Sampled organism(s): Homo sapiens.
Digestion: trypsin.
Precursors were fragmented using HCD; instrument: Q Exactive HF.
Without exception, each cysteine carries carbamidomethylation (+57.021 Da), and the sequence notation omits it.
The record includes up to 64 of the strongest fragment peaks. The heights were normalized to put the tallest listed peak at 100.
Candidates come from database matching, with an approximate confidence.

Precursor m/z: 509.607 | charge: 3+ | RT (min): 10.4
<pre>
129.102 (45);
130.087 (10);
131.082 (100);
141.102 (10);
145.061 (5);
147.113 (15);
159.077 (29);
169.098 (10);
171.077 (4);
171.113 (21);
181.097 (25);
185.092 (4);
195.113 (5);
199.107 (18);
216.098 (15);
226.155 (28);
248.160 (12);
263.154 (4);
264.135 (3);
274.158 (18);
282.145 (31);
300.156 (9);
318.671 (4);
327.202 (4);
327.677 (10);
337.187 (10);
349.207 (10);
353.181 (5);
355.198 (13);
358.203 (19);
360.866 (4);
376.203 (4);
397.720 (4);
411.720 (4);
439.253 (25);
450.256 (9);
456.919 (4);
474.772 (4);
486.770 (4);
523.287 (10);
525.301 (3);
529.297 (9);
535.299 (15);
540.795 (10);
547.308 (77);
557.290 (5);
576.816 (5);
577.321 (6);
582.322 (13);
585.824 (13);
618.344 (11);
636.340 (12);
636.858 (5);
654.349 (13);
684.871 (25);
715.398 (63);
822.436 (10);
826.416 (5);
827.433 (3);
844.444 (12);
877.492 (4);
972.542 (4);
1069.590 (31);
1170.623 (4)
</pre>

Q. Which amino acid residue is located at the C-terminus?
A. K = lysine.

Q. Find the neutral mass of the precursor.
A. Neutral mass: 1525.799 Da; formula: (m/z − 1.00728) × 3.

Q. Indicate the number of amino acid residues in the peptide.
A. Peptide length = 15 residues.

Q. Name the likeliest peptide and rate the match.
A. SAPTTPKEPAPTTTK (prob. 0.99)

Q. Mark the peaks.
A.
m/z 131.082: a2
m/z 547.308: y5
m/z 715.398: y7
m/z 129.102: y1-H2O
m/z 1069.590: y10
m/z 282.145: internal-PTT-H2O
m/z 159.077: b2
m/z 226.155: internal-PK
m/z 181.097: internal-PT-H2O
m/z 684.871: y13^2
m/z 171.113: internal-PT-CO
m/z 358.203: y7^2
m/z 199.107: internal-PT
m/z 274.158: y5^2
m/z 147.113: y1
m/z 535.299: y10^2
m/z 355.198: internal-PKE
m/z 585.824: y11^2
m/z 654.349: internal-PTTPKE
m/z 248.160: y2
m/z 636.340: y12^2
m/z 844.444: y8
m/z 618.344: y6
m/z 349.207: y3
m/z 130.087: y1-NH3
m/z 169.098: internal-AP
m/z 523.287: internal-PKEPA
m/z 141.102: internal-AP-CO
m/z 337.187: internal-PKE-H2O
m/z 300.156: internal-PTT
m/z 529.297: y5-H2O
m/z 450.256: y4
m/z 577.321: y11-H2O^2+i
m/z 576.816: y11-H2O^2
m/z 456.919: y13^3
m/z 972.542: y9
m/z 327.202: internal-TPK
m/z 1170.623: y11
m/z 486.770: y9^2
m/z 525.301: internal-PTTPK